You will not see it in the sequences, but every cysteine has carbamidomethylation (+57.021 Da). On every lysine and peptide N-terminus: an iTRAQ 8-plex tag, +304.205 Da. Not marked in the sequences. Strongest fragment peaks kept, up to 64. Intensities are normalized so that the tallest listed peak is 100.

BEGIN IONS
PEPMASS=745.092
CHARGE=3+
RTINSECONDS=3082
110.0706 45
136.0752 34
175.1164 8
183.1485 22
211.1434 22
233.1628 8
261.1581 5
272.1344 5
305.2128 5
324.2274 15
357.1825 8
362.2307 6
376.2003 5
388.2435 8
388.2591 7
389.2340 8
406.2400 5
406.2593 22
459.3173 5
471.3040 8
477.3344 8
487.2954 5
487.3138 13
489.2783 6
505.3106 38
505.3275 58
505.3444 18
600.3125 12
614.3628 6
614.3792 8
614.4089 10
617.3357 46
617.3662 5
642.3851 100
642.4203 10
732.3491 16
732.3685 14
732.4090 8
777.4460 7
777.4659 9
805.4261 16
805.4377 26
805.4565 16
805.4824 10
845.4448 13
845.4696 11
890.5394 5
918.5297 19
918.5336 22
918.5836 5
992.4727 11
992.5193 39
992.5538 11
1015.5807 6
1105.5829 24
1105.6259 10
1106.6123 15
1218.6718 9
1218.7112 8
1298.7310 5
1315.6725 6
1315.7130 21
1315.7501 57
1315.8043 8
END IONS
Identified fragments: 175.1164 y1 +R, 376.2003 y3 +SN, 489.2783 y4 +L, 617.3357 y5 +Q, 732.3685 y6 +D, 845.4448 y7 +I, 992.5193 y8 +F, 1105.5829 y9 +L, 1218.6718 y10 +I, 1315.7501 y11 +P, 406.2593 b1 +T, 505.3275 b2 +V, 642.3851 b3 +H, 805.4565 b4 +Y, 918.5336 b5 +L, 1015.5807 b6 +P, 272.1344 y2-NH3, 600.3125 y5-NH3, 1298.7310 y11-NH3, 487.3138 b2-H2O, 477.3344 a2, 890.5394 a5, 183.1485 internal-LP-CO, 211.1434 internal-LP, 233.1628 internal-LF-CO, 261.1581 internal-LF, 324.2274 internal-LPI, 110.0706 imm(H), 136.0752 imm(Y), 305.2128 cleaved tag
Candidate: TVHYLPILFIDQLSNR [0.99]
Calculated monoisotopic mass: 2232.2573 Da; Explained intensity: 64%; Cleavages seen: 14 of 15; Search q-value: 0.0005

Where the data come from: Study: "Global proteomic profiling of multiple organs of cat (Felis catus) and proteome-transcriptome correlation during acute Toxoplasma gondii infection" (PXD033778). Species: Felis catus. Recorded for this sample: time: 7 days post-infection. Enzyme used for proteolysis: trypsin. MS instrument: TripleTOF 5600.